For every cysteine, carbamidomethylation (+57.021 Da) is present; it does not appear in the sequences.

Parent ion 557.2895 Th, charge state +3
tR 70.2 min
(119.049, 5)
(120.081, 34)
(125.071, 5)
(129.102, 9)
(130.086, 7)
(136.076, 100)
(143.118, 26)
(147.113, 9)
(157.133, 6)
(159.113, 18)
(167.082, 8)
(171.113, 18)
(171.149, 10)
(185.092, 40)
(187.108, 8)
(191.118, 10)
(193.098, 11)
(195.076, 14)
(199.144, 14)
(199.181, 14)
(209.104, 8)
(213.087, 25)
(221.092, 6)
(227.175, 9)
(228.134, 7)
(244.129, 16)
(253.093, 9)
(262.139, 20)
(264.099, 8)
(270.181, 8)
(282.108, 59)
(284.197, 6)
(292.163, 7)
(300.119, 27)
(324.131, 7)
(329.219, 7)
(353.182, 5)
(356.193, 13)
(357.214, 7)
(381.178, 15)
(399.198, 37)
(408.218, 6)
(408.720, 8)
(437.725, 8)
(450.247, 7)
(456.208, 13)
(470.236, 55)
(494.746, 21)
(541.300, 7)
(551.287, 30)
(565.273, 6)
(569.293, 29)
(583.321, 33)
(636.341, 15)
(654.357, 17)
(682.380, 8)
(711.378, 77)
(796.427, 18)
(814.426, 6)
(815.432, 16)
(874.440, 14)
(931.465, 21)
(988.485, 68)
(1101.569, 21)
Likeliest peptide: DPSVGLLGGYGAIAHDK
Conf.: leaning
Not ruled out: DPSVGLIGGYGAIAHDK [doubtful]
Neutral mass: 1668.847 Da
Marked peaks under the best match:
147.113: y1
262.139: y2
399.198: y3
470.236: y4
583.321: y5
292.163: y5 2+
654.357: y6
711.378: y7
356.193: y7 2+
874.440: y8
437.725: y8 2+
931.465: y9
988.485: y10
494.746: y10 2+
1101.569: y11
551.287: y11 2+
636.341: y13 2+
213.087: b2
300.119: b3
456.208: b5
569.293: b6
682.380: b7
796.427: b9
129.102: y1-H2O
130.086: y1-NH3
244.129: y2-H2O
195.076: b2-H2O
282.108: b3-H2O
381.178: b4-H2O
185.092: a2
541.300: a6
143.118: int(GL-CO)
159.113: int(SV-CO)
171.113: int(GL)
187.108: int(SV)
193.098: int(GY-CO)
199.181: int(LL-CO)
209.104: int(AH)
221.092: int(GY)
227.175: int(LL)
228.134: int(LGG)
253.093: int(HD)
270.181: int(VGL)
284.197: int(GLL)
324.131: int(AHD)
357.214: int(SVGL)
136.076: imm Y

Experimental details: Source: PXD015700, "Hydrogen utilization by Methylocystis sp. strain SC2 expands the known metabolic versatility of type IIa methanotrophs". Derived from Methylocystis hydrogenophila. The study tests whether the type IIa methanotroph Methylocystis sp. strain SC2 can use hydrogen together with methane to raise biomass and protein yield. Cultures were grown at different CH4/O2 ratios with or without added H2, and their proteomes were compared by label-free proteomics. Sample conditions: strain: SC2; material: cells. The peptides result from digestion with trypsin. MS used: Q Exactive.